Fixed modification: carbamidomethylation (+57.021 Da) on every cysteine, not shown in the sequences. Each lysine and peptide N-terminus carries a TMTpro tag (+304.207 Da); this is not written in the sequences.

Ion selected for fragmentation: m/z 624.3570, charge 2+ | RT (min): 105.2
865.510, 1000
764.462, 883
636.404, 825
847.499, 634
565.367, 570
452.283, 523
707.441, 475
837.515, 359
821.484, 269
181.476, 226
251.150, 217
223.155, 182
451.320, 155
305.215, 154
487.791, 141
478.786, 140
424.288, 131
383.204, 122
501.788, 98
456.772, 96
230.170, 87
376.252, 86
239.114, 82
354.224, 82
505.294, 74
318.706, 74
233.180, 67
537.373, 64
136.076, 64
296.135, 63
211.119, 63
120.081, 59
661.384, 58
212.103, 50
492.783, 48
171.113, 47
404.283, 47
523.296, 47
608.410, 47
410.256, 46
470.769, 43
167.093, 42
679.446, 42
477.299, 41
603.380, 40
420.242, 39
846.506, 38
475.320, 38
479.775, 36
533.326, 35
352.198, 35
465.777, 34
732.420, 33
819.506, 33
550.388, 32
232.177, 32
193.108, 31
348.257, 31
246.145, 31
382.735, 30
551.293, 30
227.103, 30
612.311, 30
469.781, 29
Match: FLAAGTHLGG
Posterior probability: 0.99
Modified residues: only the fixed ones
Calculated monoisotopic mass: 1246.6995 Da
Precursor mass error: -0.0 ppm
Specificity: one end was not made by the enzyme
Residues whose order the peaks leave open: L8-G10
Peaks accounted for:
120.081 immonium F
171.113 internal LG
211.119 internal TH-CO
223.155 internal HL-CO
239.114 internal TH
246.145 y(3)
251.150 internal HL
296.135 internal GTH
305.215 intact tag
352.198 internal THL
383.204 y(4)
424.288 a(1)
452.283 b(1)
492.783 b(7)-H2O^2+
501.788 b(7)^2+
537.373 a(2)
565.367 b(2)
608.410 a(3)
612.311 y(7)
636.404 b(3)
679.446 a(4)
707.441 b(4)
764.462 b(5)
837.515 a(6)
847.499 b(6)-H2O
865.510 b(6)

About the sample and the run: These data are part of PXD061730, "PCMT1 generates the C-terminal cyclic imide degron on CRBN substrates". The study's record names Homo sapiens and Mus musculus. The sample: run type: fraction series; material: hippocampus; tmt channels: wild type and Crbn knockout mice (4 each); fraction: 4. Digestion enzyme: trypsin. Instrument: Orbitrap Eclipse, HCD.